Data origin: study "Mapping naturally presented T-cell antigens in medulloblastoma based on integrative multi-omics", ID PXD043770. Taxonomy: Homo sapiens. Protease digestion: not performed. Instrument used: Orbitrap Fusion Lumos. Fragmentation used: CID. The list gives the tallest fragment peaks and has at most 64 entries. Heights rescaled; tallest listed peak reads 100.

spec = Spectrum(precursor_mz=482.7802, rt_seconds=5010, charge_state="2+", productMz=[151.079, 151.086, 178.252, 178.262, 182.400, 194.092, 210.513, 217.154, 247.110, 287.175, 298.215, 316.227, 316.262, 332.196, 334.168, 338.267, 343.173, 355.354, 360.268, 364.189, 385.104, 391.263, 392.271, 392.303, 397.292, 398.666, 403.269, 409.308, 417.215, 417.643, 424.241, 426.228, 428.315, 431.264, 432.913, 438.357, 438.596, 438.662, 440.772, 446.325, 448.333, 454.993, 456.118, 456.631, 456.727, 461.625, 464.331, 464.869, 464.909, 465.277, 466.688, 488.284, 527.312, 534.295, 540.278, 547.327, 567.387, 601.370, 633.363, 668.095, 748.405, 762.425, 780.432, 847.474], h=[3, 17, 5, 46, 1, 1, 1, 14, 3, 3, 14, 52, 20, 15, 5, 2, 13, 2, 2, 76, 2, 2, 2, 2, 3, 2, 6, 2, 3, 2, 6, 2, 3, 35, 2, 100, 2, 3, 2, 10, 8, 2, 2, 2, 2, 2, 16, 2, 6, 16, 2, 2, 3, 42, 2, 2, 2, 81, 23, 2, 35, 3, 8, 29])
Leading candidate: ALFVGLM[+15.9949]VV (prob. 0.99)
Modified residues: oxidation on M7 | Chemical formula: C46H77N9O11S | Theoretical neutral mass: 963.5463 Da | Precursor mass error: -0.5 ppm | Bond coverage: 7 of 8 | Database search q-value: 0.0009 | Organism: Homo sapiens | Precursor neutral mass: 963.546 Da | Stretches of unproven order: A1-L2
Ions assigned: y2 = 217.154; int M[+15.9949]V = 247.110; b3 = 332.196; y3 = 364.189; a4 = 403.269; int VGLM[+15.9949] = 417.215; b4 = 431.264; b5 = 488.284; y5 = 534.295; b6 = 601.370; y6 = 633.363; b7 = 748.405; y7 = 780.432; b8 = 847.474